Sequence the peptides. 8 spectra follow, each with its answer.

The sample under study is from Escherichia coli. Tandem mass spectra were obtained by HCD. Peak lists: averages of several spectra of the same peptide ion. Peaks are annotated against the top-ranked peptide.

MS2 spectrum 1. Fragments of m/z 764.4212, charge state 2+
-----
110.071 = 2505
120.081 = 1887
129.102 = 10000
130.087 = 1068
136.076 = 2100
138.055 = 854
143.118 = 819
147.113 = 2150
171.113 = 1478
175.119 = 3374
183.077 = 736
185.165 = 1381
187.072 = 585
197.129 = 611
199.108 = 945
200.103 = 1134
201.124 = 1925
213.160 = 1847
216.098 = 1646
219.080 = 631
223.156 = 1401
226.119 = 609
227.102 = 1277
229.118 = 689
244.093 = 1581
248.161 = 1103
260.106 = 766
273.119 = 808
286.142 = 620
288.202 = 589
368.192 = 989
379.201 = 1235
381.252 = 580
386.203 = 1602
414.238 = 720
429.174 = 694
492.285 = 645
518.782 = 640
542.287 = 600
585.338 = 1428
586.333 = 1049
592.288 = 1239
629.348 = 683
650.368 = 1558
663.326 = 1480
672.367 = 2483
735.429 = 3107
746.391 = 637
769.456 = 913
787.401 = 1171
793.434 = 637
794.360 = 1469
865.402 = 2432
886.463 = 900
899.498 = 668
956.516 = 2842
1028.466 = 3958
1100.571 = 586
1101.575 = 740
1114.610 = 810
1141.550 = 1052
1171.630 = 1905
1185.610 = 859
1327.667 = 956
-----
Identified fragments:
y1 +K	147.11
y2 +T	248.16
y3 +M	379.20
y4 +I	492.29
y5 +H	629.35
y9	1114.61
y10 +G	1171.63
y11^2 +K	650.37
b2 +DL	229.12
b4 +KG	414.24
b8	899.50
b9^2 +H	518.78
y1-H2O	129.10
y1-NH3	130.09
a2	201.12
immonium H	110.07
immonium F	120.08
Match: DLKGPQFLHIMTK (confidence 99%)
Organism: Escherichia coli

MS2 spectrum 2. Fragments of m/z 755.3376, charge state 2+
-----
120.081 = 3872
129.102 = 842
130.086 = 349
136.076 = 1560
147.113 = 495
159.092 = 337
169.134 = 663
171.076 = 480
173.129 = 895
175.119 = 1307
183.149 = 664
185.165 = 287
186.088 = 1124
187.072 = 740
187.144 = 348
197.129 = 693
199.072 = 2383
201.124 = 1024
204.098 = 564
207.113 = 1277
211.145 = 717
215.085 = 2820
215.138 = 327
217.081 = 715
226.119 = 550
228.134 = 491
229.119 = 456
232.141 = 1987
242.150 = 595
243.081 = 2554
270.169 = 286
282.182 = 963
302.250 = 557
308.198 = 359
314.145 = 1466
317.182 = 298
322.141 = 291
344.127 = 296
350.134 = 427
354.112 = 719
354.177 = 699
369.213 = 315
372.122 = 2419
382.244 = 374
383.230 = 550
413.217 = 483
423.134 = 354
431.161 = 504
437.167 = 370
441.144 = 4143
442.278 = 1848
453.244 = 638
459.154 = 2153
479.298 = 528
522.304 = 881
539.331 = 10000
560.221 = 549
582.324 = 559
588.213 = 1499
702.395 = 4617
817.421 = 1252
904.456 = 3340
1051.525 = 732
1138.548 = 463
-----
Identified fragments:
y1 +R	175.12
y2 +G	232.14
y4 +PL	442.28
y5 +P	539.33
y6 +Y	702.40
y7 +D	817.42
y8 +S	904.46
y9 +F	1051.53
y10 +S	1138.55
b2 +C(+39.99)V	243.08
b3 +E	372.12
b4 +S	459.15
y5-NH3	522.30
b3-H2O	354.11
b4-H2O	441.14
b5-H2O	588.21
a2	215.09
a3	344.13
a4	431.16
internal PL-CO	183.15
internal ES-H2O	199.07
internal VE-CO	201.12
internal PL	211.15
internal ES	217.08
internal VE	229.12
internal PPL	308.20
internal SFS	322.14
internal FSD	350.13
internal SFSD	437.17
immonium F	120.08
immonium Y	136.08
Match: C(+39.99)VESFSDYPPLGR (confidence 99%)

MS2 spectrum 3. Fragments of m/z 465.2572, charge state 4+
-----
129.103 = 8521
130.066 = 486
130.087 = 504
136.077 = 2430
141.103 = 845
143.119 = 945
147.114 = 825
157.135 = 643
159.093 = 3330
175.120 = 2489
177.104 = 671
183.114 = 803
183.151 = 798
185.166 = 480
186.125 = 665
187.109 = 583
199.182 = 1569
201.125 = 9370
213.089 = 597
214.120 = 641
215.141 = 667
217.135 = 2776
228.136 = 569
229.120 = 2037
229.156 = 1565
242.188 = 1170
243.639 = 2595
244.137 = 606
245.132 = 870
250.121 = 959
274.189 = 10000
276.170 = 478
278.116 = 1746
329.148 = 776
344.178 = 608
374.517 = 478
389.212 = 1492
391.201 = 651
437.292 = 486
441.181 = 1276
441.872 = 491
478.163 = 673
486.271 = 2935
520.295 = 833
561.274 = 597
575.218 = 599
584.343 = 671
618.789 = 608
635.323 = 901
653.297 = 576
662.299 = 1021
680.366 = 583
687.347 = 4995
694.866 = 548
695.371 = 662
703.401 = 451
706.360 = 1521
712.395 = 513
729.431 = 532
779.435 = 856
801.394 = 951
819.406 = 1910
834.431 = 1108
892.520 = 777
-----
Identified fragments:
y1 +R	175.12
y2 +V	274.19
y4 +PD	486.27
y4^2	243.64
y7 +GFE	819.41
y12^2	694.87
b2 +DL	229.12
b5 +LKN	584.34
y7-H2O	801.39
a2	201.13
internal NVD	329.15
y4^2 iso1	244.14
y12^2 iso1	695.37
Match: DLLKNVDLKGFEPDVR (confidence 99%)
Organism: Escherichia coli

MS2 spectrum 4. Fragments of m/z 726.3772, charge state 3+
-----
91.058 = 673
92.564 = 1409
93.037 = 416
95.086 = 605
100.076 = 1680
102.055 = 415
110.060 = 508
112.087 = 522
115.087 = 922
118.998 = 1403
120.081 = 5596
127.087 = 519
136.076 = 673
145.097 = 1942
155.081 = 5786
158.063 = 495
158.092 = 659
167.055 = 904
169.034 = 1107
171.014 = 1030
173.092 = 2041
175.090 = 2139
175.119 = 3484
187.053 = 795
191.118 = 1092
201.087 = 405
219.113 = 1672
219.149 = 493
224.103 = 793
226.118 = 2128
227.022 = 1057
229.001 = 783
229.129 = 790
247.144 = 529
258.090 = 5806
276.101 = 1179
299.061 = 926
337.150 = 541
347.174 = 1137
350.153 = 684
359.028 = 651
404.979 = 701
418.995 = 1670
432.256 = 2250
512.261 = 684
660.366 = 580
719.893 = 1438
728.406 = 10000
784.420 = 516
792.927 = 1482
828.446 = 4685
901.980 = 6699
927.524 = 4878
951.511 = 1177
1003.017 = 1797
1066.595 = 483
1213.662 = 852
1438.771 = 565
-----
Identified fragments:
y1 +R	175.12
y4 +SVA	432.26
y6 +VE	660.37
y9 +PAV	927.52
y13^2	728.41
y14^2 +E	792.93
y15^2 +A	828.45
y16^2 +F	901.98
y17^2 +V	951.51
y18^2 +C	1003.02
b2 +AT	173.09
b3 +C	276.10
y1-NH3	158.09
y2-NH3	229.13
y10-NH3	1066.60
y11-NH3	1213.66
y13-NH3	1438.77
y13-NH3^2	719.89
y14-NH3^2	784.42
b2-H2O	155.08
b3-H2O	258.09
a2	145.10
internal FA-CO	191.12
internal AE	201.09
internal FA	219.11
internal VF-CO	219.15
internal PQ	226.12
internal VF	247.14
internal CVF	350.15
immonium E	102.06
immonium R-NH3	112.09
immonium F	120.08
Match: ATCVFAEPQFRPAVVESVAR (confidence 99%)
Organism: Escherichia coli

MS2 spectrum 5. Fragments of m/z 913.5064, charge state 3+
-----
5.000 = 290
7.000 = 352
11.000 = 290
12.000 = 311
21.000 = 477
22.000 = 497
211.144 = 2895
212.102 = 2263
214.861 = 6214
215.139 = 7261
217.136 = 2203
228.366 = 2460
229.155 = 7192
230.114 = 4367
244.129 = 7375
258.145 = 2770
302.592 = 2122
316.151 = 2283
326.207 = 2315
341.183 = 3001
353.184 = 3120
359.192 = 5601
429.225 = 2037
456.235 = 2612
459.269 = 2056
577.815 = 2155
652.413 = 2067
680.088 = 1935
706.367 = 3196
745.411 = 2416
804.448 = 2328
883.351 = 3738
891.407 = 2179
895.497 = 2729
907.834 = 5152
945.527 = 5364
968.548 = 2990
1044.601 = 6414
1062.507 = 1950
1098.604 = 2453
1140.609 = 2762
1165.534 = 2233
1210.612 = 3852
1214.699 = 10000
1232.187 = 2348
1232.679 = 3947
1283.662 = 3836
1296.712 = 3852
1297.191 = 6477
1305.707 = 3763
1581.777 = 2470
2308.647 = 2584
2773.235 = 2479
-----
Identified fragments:
y6	745.41
y8 +SL	945.53
y9 +V	1044.60
y11 +GI	1214.70
b9	968.55
b11^2 +EG	577.82
b12 +E	1283.66
b13^2 +Q	706.37
b15 +LG	1581.78
b23^2	1232.19
b24^2 +E	1296.71
y2-H2O	258.15
precursor-NH3^3	907.83
b23^2 iso1	1232.68
Match: AQEVRLTGLEGEQLGIVSLREALEK (confidence 90%)
Organism: Escherichia coli

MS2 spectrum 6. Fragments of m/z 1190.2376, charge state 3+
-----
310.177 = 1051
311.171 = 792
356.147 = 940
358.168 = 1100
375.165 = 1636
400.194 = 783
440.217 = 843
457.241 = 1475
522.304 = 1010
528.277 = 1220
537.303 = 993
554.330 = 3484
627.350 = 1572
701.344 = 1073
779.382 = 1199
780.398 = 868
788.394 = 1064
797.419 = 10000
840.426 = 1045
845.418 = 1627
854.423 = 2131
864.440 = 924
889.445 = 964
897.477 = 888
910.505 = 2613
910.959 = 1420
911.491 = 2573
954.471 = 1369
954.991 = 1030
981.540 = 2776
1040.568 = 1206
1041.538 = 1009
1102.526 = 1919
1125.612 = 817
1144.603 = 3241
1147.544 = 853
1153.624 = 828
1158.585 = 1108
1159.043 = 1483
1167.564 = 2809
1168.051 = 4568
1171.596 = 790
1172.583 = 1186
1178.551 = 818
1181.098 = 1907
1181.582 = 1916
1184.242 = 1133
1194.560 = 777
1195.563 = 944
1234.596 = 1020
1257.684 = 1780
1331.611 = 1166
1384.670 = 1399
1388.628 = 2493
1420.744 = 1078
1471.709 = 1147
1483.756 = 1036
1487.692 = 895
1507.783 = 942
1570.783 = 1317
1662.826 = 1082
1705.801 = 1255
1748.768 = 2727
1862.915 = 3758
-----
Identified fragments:
y2 +YK	310.18
y4 +NL	537.30
y6 +PY	797.42
y7 +L	910.51
y8 +A	981.54
y9 +Y	1144.60
y10 +L	1257.68
y11 +Y	1420.74
y12 +S	1507.78
y15 +PEE	1862.92
b3 +DKN	358.17
b4 +V	457.24
b5 +A	528.28
b6 +V	627.35
b8 +FD	889.45
y6-NH3	780.40
y22-H2O^2	1331.61
b4-NH3	440.22
b14-H2O^2	779.38
precursor-H2O^3	1184.24
internal PEE	356.15
internal PYN	375.17
Match: DKNVAVFDTAFHQ(+0.98)TMPEESYLYALPYNLYK (confidence 99%)
Organism: Escherichia coli

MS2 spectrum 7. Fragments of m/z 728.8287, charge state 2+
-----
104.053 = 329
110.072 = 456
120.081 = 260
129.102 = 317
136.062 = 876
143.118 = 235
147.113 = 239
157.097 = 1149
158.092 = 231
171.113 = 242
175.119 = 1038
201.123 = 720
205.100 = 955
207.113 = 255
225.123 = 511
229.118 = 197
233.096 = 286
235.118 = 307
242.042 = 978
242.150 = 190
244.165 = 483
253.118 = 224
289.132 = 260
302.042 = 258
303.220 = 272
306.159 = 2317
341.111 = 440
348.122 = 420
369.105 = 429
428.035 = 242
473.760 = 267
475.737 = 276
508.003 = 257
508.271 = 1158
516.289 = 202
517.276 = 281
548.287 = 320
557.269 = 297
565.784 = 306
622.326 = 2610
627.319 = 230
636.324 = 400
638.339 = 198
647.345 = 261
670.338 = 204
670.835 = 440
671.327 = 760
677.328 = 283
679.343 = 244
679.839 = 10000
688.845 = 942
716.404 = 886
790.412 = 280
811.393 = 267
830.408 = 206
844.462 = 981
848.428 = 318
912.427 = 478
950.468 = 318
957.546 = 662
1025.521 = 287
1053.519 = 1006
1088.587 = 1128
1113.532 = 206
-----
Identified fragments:
y1 +R	175.12
y2 +M	306.16
y4 +LE	548.29
y5 +E	677.33
y6 +I	790.41
y7^2 +R	473.76
b2 +DL	229.12
y1-NH3	158.09
y2-NH3	289.13
y8-H3PO4^2	508.27
y9-H3PO4^2	565.78
y10-H3PO4^2	622.33
b7-H3PO4	811.39
b9-H3PO4	1053.52
a2	201.12
precursor-H3PO4^2	679.84
immonium M	104.05
Match: DLDS(+79.97)RIELEMR (confidence 99%)
Organism: Escherichia coli

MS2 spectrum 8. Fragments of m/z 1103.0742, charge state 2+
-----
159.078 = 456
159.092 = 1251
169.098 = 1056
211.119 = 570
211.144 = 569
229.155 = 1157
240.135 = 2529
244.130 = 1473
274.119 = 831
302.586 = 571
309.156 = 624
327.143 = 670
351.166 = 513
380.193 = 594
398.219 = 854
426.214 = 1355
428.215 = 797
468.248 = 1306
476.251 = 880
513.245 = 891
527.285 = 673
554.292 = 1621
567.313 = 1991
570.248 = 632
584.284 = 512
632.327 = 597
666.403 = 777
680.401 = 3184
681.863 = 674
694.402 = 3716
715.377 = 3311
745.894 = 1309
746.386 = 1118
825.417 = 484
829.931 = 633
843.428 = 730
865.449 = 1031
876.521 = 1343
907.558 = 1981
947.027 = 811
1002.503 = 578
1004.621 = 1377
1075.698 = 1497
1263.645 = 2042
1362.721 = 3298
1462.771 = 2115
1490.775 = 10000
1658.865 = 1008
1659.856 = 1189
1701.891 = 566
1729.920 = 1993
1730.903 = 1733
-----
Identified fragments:
y4	476.25
y7 +PAA	715.38
y8 +Q	843.43
b6	694.40
b12	1263.65
b12^2	632.33
b13 +V	1362.72
b13^2	681.86
b14 +Q	1490.78
b14^2	745.89
b16 +PA	1658.87
b16^2	829.93
b17 +A	1729.92
b17^2	865.45
y8-H2O	825.42
b2-NH3	211.12
a6	666.40
a14	1462.77
a17	1701.89
internal SA	159.08
internal PA	169.10
internal LP	211.14
internal PAA	240.14
internal WS	274.12
internal PAAW	426.21
internal AQEV	428.22
internal PAAWS	513.25
internal PGSAQE	570.25
internal PAAWSA	584.28
immonium W	159.09
b14^2 iso1	746.39
b16 iso1	1659.86
b17 iso1	1730.90
Match: ARLPQQPGSAQEVQPAAWSAL (confidence 90%)
Organism: Escherichia coli